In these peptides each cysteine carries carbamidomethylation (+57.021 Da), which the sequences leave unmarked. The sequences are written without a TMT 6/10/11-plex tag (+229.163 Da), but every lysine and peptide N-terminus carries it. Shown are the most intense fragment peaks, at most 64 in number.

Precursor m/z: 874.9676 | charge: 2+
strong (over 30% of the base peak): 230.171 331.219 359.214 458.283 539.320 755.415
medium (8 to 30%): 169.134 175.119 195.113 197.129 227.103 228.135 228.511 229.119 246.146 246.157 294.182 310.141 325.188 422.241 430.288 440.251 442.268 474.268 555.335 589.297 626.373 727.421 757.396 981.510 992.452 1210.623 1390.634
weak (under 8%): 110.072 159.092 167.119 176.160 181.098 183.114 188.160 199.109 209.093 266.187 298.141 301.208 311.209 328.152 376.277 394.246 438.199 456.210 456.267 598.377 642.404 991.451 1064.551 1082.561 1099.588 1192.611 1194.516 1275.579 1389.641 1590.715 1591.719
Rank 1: EVPAEPETQPPVQV - near certain, 99%
Mods: only the fixed ones | Error: +0.6 ppm | Cleavages seen: 10 of 13 | Organism: Saccharomyces cerevisiae | Neutral mass: 1747.921 Da | Peptide ends: one end was not made by the enzyme | Stretches of unproven order: P6-E7, P11-V12, Q13-V14
Peak assignments:
539.320 y(5)
755.415 b(5)
458.283 b(2)
359.214 b(1)
230.171 tag ion
331.219 a(1)
422.241 internal QPPV
294.182 internal PPV
626.373 b(4)
228.135 y(2)-H2O
229.119 y(2)-NH3
727.421 a(5)
430.288 a(2)
169.134 internal VP-CO
325.188 internal PVQ
246.146 y(2)
442.268 y(4)
227.103 internal EP
310.141 internal PET-H2O
555.335 b(3)
195.113 internal PP
981.510 b(7)
197.129 internal VP
1210.623 b(9)
1082.561 b(8)
1064.551 b(8)-H2O
456.210 internal PETQ
1192.611 b(9)-H2O
298.141 internal PAE
167.119 internal PP-CO
199.109 internal EP-CO
598.377 a(4)
328.152 internal PET
209.093 internal EP-H2O

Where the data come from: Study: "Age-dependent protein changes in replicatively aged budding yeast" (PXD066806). The specimen is from Saccharomyces cerevisiae. The study asks which nuclear proteins change in abundance in the earliest stages of replicative aging in budding yeast. Nuclei from young daughter cells (about 0-2 generations) and moderately aged mother cells (about 6-7 generations) from mini-chemostat aging devices were compared by TMT proteomics, with 5 biological replicates per group multiplexed together. Recorded for this sample: strain: BY4743 (diploid); material: isolated nuclei. The digest was prepared with trypsin. Measured on Q Exactive.